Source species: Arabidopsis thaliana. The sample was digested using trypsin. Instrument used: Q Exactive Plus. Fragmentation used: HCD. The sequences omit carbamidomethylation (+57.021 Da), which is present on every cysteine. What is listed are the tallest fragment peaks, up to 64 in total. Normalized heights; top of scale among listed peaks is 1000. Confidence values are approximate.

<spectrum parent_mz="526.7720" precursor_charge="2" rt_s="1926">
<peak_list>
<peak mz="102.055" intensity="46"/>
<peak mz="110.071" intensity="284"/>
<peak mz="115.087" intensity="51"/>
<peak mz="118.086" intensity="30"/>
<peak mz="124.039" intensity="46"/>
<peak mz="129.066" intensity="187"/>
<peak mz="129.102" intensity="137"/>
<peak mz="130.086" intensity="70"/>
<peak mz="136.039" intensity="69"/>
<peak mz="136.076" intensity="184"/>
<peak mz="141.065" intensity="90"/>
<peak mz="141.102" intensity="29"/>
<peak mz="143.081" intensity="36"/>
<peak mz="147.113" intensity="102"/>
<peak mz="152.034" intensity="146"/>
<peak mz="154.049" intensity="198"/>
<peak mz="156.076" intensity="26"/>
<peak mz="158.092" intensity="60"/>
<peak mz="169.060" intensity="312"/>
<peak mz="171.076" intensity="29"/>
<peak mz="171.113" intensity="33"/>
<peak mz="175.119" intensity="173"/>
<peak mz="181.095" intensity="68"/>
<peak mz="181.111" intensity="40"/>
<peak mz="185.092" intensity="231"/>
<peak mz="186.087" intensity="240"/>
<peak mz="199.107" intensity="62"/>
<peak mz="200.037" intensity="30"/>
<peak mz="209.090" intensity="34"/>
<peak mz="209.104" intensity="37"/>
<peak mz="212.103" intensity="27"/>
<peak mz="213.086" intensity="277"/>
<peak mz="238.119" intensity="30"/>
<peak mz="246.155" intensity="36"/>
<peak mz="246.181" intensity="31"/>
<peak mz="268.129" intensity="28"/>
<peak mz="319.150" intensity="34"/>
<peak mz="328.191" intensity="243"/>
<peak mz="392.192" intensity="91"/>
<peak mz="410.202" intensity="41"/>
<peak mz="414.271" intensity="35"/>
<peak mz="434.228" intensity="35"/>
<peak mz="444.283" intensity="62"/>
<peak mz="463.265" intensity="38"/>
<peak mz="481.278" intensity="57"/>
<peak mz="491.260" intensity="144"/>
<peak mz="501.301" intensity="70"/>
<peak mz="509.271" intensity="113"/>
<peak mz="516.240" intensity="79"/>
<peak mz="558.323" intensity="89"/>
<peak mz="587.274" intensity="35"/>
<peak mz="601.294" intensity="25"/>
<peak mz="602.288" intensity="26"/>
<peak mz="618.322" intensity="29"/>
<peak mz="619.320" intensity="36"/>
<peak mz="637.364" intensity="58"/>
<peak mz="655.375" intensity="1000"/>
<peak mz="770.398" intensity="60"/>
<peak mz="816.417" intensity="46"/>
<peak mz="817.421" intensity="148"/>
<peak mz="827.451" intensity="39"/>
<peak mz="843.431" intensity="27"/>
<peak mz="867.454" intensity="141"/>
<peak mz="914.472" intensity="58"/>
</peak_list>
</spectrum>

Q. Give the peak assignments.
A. 147.113 -> y1; 246.181 -> y2; 444.283 -> y4; 501.301 -> y5; 558.323 -> y6; 655.375 -> y7; 328.191 -> y7++; 770.398 -> y8; 867.454 -> y9; 434.228 -> y9++; 186.087 -> b2; 129.102 -> y1-H2O; 130.086 -> y1-NH3; 637.364 -> y7-H2O; 169.060 -> b2-NH3; 158.092 -> a2; 171.113 -> internal PT-CO; 181.095 -> internal PT-H2O; 185.092 -> internal PD-CO; 199.107 -> internal PT; 212.103 -> internal PGG; 213.086 -> internal PD; 410.202 -> internal PGGPT; 509.271 -> internal PGGPTV

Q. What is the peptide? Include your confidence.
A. GQPDPGGPTVK
Confidence: 99%
Competing matches: none close

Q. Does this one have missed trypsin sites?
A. No.